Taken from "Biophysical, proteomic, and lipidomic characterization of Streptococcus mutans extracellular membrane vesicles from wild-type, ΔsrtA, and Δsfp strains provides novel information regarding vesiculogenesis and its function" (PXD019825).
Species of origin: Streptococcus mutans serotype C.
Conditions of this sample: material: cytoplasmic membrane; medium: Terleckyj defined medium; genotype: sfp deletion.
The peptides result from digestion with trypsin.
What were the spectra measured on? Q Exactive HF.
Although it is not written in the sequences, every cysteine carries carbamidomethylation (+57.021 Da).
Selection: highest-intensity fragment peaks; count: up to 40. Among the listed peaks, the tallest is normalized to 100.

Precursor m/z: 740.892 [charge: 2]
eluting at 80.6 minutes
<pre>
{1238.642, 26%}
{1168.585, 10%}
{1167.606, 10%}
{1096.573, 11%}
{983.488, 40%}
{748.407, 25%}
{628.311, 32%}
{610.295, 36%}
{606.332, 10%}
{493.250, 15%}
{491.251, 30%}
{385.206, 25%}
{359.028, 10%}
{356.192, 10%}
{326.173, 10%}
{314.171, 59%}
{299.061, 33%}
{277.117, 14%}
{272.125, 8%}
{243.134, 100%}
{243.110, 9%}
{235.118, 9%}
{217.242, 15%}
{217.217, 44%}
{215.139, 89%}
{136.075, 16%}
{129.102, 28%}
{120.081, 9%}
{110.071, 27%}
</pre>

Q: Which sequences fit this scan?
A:
1) LEAAINQIHPVEF (secure, 99%)

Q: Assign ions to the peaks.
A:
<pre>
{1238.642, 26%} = y11
{1168.585, 10%} = none
{1167.606, 10%} = y10
{1096.573, 11%} = y9
{983.488, 40%} = y8
{748.407, 25%} = none
{628.311, 32%} = y5
{610.295, 36%} = y5-H2O
{606.332, 10%} = none
{493.250, 15%} = internal-NQIH
{491.251, 30%} = y4
{385.206, 25%} = b4
{359.028, 10%} = none
{356.192, 10%} = internal-INQ
{326.173, 10%} = none
{314.171, 59%} = b3
{299.061, 33%} = none
{277.117, 14%} = y2-H2O
{272.125, 8%} = internal-EAA
{243.134, 100%} = b2
{243.110, 9%} = internal-NQ
{235.118, 9%} = internal-HP
{217.242, 15%} = none
{217.217, 44%} = none
{215.139, 89%} = a2
{136.075, 16%} = none
{129.102, 28%} = none
{120.081, 9%} = imm(F)
{110.071, 27%} = imm(H)
</pre>

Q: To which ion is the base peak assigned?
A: m/z 243.134 represents b2, namely the first 2 residues (LE), charge 1+.

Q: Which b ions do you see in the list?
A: b2, b3 and b4.